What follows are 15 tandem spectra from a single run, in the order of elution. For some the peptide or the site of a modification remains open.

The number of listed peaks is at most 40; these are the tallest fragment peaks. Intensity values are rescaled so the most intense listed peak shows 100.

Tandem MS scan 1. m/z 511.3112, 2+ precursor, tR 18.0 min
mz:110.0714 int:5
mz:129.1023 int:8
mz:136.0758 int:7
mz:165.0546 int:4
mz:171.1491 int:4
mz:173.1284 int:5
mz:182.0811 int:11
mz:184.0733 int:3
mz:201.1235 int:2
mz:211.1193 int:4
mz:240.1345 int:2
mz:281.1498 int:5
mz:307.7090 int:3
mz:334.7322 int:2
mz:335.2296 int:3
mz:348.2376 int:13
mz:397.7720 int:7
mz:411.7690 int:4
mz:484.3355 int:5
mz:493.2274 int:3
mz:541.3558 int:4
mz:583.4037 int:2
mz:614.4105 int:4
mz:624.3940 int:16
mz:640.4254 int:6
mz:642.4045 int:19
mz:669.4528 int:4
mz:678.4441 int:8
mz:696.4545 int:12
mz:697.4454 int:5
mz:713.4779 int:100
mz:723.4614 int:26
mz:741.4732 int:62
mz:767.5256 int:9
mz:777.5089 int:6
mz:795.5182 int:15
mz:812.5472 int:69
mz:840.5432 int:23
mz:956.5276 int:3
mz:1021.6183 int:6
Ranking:
* ARKKGTVVY | near certain, 99%
Marked peaks: 713.48 a7, 812.55 a8, 741.47 b7, 723.46 b7-H2O, 840.54 b8, 642.40 b6, 624.39 b6-H2O, 182.08 y1, 136.08 imm(Y), 1021.62 precursor, 281.15 y2, 484.34 b4, 211.12 b2-NH3, 614.41 a6, 411.77 b8-H2O++, 541.36 b5

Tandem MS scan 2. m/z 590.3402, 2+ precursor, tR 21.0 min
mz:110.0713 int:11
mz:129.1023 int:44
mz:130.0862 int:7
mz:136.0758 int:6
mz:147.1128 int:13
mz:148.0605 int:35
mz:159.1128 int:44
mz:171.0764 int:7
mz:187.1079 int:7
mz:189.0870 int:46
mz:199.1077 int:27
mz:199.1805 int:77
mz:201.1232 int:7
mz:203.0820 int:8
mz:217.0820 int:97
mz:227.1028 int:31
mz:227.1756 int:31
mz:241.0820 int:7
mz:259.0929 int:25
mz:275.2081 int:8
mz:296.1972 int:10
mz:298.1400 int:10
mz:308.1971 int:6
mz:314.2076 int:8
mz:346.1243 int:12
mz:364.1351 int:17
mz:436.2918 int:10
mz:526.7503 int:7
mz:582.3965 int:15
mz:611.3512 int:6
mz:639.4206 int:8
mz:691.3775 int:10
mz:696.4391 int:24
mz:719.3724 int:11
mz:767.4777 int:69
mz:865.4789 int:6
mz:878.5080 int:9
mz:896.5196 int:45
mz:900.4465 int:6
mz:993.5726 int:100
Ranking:
* SVPEAGGPPIKK | near certain, 99%
Marked peaks: 993.57 y10, 767.48 y8, 896.52 y9, 159.11 a2, 129.10 y1-H2O, 696.44 y7, 582.40 y5, 147.11 y1, 298.14 int PEA, 436.29 int PPIK, 878.51 y9-H2O, 639.42 y6, 275.21 y2, 130.09 y1-NH3, 187.11 b2, 308.20 int PPI

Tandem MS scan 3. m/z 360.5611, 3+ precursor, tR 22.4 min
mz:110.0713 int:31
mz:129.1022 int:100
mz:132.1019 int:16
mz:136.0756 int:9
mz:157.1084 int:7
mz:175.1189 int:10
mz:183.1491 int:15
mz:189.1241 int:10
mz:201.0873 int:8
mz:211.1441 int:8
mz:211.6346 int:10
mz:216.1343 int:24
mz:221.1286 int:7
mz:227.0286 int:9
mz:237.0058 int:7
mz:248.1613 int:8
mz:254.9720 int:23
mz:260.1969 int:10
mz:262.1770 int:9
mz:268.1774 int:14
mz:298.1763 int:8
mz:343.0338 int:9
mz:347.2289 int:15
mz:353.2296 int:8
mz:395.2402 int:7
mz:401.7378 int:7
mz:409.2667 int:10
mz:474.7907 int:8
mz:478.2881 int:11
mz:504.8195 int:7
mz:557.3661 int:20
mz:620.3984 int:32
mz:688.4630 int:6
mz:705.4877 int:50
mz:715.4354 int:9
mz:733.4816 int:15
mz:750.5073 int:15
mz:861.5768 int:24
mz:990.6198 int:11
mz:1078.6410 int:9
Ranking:
* KRHTPLSKL | near certain, 99%
Marked peaks: 110.07 imm(H), 557.37 y5, 132.10 y1, 347.23 y3, 268.18 b2-NH3, 260.20 y2, 211.63 b3++, 715.44 b6-H2O, 474.79 b8++, 298.18 int PLS, 401.74 b7-H2O++

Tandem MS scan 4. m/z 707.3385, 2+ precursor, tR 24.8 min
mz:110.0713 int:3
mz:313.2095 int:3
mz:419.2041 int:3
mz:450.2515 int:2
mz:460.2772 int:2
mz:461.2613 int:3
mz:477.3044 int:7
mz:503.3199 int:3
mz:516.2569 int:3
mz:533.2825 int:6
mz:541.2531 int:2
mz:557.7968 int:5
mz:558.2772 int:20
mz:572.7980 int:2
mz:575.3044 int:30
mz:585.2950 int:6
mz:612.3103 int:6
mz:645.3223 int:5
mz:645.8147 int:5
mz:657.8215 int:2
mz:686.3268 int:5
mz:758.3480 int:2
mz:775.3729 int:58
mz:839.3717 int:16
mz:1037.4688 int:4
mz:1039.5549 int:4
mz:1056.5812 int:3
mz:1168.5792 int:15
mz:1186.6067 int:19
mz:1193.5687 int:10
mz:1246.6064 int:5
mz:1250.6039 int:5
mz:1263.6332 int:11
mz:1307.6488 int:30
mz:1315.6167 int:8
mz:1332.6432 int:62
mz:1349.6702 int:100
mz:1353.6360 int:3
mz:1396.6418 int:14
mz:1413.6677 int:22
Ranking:
* RRFDPARGM[+15.9949]EY | very likely, 90%
Marked peaks: 775.37 y7-CH4SO, 575.30 b4, 1413.67 precursor, 558.28 b4-NH3, 839.37 y7, 1193.57 y10-CH4SO, 1037.47 y9-CH4SO, 1039.55 b9-CH4SO, 313.21 b2, 460.28 b3, 450.25 b7++

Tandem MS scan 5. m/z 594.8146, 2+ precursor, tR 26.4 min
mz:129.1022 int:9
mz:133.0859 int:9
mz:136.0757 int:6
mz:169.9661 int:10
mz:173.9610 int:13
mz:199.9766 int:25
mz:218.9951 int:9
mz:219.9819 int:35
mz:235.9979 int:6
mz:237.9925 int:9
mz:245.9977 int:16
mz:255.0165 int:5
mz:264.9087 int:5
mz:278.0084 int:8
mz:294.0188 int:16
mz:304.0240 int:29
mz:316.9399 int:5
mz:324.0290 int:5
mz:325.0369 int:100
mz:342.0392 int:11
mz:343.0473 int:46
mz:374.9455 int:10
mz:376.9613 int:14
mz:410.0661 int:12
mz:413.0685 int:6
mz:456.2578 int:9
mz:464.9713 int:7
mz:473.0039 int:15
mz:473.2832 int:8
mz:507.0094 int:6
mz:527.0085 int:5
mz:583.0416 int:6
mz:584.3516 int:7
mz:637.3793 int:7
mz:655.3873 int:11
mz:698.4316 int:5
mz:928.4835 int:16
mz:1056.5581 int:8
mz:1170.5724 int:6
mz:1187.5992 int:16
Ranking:
* REAVKAASDEL | very likely, 90%
Marked peaks: 928.48 b9, 655.39 b6, 456.26 b4, 584.35 b5, 637.38 b6-H2O

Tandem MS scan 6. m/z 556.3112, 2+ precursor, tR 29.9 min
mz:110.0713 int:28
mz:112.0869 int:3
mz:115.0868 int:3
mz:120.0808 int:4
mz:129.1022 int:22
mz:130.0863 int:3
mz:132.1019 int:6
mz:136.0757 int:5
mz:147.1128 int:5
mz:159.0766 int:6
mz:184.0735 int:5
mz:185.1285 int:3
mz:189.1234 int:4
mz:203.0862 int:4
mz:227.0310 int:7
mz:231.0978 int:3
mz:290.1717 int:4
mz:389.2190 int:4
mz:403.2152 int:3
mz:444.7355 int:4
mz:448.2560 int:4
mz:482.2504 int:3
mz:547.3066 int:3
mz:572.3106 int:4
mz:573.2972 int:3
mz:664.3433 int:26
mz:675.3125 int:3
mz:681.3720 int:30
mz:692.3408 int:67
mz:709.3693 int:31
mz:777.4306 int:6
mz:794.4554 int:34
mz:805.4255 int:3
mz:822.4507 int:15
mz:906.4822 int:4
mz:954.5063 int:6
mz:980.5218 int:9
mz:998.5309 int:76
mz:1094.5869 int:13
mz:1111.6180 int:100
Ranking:
* RRMQHITGL | near certain, 99%
Marked peaks: 1111.62 precursor, 692.34 b5-NH3, 794.46 a6, 709.37 b5, 681.37 a5, 110.07 imm(H), 822.45 b6, 980.52 b8, 132.10 y1, 906.48 b7-NH3, 290.17 y3, 189.12 y2, 572.31 b4, 482.25 b8-NH3++, 805.43 b6-NH3, 403.22 b6-NH3++, 547.31 precursor-H2O++, 112.09 imm(R-NH3)

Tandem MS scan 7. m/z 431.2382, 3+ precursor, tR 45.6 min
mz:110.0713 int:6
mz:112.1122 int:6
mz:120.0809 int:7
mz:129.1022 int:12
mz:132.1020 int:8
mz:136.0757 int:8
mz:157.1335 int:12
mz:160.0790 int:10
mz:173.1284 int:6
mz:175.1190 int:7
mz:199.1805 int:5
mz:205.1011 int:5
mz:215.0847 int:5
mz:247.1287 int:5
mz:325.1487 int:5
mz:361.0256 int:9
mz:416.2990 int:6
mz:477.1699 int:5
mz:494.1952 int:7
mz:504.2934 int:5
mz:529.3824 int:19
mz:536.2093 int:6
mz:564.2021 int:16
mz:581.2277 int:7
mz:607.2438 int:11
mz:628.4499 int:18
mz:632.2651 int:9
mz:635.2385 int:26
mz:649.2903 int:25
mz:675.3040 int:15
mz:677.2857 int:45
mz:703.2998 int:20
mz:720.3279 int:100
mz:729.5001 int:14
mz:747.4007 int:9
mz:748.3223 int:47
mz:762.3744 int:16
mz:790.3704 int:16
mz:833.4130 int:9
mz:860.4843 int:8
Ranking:
* KDAYRQAVIDL | likely, 75%
Marked peaks: 762.37 b6, 833.41 b7, 136.08 imm(Y), 132.10 y1, 247.13 y2

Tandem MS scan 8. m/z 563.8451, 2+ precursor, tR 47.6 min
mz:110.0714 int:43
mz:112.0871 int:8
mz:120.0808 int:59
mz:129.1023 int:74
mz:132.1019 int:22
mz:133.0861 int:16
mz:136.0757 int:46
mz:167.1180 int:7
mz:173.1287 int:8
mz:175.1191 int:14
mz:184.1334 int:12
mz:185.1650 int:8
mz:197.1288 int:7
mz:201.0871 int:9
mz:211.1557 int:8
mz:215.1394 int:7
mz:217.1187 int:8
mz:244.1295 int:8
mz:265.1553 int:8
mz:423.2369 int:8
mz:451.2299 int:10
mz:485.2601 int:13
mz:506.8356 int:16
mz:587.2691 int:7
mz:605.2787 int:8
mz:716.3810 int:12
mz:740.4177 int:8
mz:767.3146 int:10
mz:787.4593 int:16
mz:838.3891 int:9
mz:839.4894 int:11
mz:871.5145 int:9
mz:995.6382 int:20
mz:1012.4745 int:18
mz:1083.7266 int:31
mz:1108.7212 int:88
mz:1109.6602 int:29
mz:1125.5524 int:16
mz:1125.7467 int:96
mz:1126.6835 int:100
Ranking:
* RVHSIFVLR | very likely, 95%
Marked peaks: 1126.68 precursor, 120.08 imm(F), 110.07 imm(H), 175.12 y1, 839.49 b7, 871.51 y7, 112.09 imm(R-NH3), 740.42 b6

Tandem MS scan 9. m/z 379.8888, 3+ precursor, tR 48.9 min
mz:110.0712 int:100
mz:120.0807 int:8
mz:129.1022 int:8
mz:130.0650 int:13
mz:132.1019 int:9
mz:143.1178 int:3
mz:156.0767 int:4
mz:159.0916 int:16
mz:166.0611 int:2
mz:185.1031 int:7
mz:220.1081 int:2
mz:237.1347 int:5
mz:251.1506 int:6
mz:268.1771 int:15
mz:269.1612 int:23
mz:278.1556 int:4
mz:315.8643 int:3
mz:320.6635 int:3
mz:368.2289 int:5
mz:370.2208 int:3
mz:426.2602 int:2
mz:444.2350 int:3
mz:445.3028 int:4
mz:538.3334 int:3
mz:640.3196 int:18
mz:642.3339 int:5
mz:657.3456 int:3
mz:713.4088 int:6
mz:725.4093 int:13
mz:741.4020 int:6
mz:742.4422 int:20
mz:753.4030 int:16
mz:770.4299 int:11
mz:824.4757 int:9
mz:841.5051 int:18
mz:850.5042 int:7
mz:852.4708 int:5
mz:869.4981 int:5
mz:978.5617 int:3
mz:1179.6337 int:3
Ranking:
* KRWEGLVHI | near certain, 99%
Marked peaks: 110.07 imm(H), 269.16 y2, 640.32 b5-NH3, 841.51 a7, 753.40 b6-NH3, 159.09 imm(W), 268.18 b2-NH3, 770.43 b6, 132.10 y1, 251.15 y2-H2O, 852.47 b7-NH3, 368.23 y3, 869.50 b7, 237.13 int VH, 320.66 b5-NH3++, 657.35 b5, 538.33 y5

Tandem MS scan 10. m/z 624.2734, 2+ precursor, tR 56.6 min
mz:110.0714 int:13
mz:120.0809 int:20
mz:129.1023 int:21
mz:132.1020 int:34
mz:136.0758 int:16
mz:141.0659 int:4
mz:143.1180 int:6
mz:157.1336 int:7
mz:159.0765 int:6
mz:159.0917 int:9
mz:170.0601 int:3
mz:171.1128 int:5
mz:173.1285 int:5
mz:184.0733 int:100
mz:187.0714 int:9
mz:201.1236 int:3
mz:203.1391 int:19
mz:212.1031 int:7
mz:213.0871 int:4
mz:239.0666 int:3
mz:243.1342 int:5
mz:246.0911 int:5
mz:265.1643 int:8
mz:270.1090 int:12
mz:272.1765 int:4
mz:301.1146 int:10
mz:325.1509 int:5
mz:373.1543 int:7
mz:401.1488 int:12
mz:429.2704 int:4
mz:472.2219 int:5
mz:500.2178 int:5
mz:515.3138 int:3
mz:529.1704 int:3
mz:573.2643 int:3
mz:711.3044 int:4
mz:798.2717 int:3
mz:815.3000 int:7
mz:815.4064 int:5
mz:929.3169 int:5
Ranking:
* GENMNPDGMVAL | very likely, 90%
Marked peaks: 132.10 y1, 203.14 y2, 270.11 int PDG, 401.15 int PDGM, 301.11 b3, 187.07 b2, 815.30 b8, 159.08 a2, 500.22 int PDGMV, 929.32 b9-NH3, 798.27 b8-NH3, 529.17 b5-NH3

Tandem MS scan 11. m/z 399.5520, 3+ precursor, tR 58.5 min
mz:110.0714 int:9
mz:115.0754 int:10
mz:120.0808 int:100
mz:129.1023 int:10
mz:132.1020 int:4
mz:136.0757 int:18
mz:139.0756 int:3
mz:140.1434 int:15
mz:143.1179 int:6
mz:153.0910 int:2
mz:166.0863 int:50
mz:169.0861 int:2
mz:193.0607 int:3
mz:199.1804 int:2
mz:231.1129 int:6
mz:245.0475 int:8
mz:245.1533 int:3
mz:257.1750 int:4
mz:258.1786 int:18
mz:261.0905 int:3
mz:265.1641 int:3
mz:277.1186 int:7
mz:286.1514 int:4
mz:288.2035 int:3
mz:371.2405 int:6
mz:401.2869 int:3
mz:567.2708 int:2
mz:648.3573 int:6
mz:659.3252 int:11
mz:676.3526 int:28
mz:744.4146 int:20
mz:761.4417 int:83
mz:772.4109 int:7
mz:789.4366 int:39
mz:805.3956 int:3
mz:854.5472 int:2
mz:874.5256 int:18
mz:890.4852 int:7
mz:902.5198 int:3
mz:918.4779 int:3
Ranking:
* KRYNGGLLEF | very likely, 90%
Marked peaks: 120.08 imm(F), 761.44 a7, 166.09 y1, 789.44 b7, 676.35 b6, 874.53 a8, 136.08 imm(Y), 659.33 b6-NH3, 277.12 y2-H2O, 772.41 b7-NH3, 648.36 a6, 902.52 b8

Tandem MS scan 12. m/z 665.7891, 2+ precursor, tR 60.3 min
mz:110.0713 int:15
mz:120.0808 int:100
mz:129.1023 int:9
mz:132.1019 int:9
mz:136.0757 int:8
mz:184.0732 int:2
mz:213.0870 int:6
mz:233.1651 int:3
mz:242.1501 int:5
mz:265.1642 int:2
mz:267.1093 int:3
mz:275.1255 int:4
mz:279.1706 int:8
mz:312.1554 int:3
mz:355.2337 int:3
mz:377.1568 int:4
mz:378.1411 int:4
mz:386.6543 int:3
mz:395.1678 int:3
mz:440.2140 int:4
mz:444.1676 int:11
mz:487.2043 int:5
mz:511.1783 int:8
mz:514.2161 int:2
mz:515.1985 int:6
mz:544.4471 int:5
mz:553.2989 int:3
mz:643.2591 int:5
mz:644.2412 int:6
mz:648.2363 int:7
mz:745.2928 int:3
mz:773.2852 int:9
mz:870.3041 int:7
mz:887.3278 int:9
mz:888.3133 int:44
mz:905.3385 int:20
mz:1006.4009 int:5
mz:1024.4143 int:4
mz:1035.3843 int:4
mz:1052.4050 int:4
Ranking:
* QEHHEEDFFL | very likely, 90%
Marked peaks: 120.08 imm(F), 888.31 b7-NH3, 905.34 b7, 110.07 imm(H), 444.17 b7-H2O++, 132.10 y1, 773.29 b6-NH3, 887.33 b7-H2O, 279.17 y2, 511.18 int HEED, 515.20 b4-NH3, 644.24 b5-NH3, 643.26 b5-H2O, 1052.41 b8, 1035.38 b8-NH3, 378.14 b3-NH3, 1024.41 a8, 275.13 int HH, 377.16 b3-H2O, 267.11 int EH, 395.17 b3, 386.65 b6-H2O++, 514.22 b4-H2O

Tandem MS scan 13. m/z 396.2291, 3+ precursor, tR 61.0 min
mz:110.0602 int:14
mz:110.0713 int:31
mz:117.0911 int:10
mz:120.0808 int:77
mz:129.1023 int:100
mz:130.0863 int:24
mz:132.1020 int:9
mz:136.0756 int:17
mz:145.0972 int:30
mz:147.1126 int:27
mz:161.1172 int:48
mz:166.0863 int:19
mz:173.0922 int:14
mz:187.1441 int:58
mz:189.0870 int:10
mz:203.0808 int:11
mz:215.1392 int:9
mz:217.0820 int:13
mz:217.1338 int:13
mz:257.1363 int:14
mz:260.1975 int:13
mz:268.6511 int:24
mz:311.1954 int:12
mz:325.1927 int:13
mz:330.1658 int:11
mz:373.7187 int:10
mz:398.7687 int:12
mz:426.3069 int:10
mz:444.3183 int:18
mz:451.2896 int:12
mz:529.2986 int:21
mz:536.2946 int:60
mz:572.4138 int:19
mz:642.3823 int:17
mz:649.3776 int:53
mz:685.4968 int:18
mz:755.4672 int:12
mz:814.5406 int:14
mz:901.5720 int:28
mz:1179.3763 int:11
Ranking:
* HRIEIPFKF | near certain, 99%
Marked peaks: 120.08 imm(F), 536.29 b4, 649.38 b5, 110.07 imm(H), 268.65 b4++, 166.09 y1, 325.19 b5++, 373.72 b6++

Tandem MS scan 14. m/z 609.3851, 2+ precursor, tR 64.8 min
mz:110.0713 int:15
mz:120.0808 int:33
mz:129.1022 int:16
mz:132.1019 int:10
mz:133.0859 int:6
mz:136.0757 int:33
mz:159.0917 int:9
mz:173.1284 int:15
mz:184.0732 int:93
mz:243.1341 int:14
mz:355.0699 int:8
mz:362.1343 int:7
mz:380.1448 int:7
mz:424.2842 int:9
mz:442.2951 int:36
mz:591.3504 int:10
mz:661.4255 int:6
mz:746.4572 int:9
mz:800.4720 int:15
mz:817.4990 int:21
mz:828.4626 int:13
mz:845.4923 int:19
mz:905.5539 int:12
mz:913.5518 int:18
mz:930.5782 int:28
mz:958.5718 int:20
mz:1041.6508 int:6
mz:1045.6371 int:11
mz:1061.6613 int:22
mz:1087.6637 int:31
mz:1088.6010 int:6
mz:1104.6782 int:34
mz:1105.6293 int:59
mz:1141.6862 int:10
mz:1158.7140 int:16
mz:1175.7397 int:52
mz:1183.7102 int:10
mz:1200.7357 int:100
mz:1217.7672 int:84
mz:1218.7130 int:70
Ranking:
* RRLLRPFFL | likely, 75%
* KTKTVKMIGVL | long shot, 10%
Another sequence also explains some of the peaks.
Marked peaks (best match): 1217.77 precursor, 120.08 imm(F), 1061.66 y8, 905.55 y7, 132.10 y1

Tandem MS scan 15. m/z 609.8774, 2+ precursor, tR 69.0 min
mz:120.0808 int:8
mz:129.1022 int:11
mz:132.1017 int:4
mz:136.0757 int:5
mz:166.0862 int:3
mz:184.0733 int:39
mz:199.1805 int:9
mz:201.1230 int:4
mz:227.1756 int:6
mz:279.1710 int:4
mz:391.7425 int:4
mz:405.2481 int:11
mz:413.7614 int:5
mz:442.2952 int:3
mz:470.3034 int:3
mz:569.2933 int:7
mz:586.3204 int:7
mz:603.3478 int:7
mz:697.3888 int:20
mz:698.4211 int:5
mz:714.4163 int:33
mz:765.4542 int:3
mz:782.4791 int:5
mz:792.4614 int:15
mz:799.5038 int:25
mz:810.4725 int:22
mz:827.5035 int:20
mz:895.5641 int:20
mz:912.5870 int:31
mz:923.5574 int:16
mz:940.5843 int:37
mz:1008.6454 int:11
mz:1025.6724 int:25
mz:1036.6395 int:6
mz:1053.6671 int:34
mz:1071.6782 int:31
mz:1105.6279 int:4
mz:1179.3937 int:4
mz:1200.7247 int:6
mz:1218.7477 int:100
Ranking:
* RRSWKILLF | near certain, 99%
Marked peaks: 1218.75 precursor, 940.58 b7, 1053.67 b8, 714.42 b5, 912.59 a7, 1025.67 a8, 799.50 a6, 810.47 b6-NH3, 697.39 b5-NH3, 827.50 b6, 923.56 b7-NH3, 405.25 b6-H2O++, 120.08 imm(F), 569.29 b4-NH3, 586.32 b4, 1036.64 b8-NH3, 279.17 y2, 166.09 y1

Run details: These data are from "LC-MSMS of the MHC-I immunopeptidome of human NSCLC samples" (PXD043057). The specimen is from Homo sapiens. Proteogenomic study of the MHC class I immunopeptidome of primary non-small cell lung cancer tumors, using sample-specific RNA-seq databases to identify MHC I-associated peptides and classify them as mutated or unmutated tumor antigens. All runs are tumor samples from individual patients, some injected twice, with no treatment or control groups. The sample: material: lung tumor tissue; clinical group: non-small cell lung carcinoma; extract: MHC class I immunoprecipitation (W6/32), eluted peptides. Digestion: none; peptides measured without protease treatment. Data were collected on orbitrap.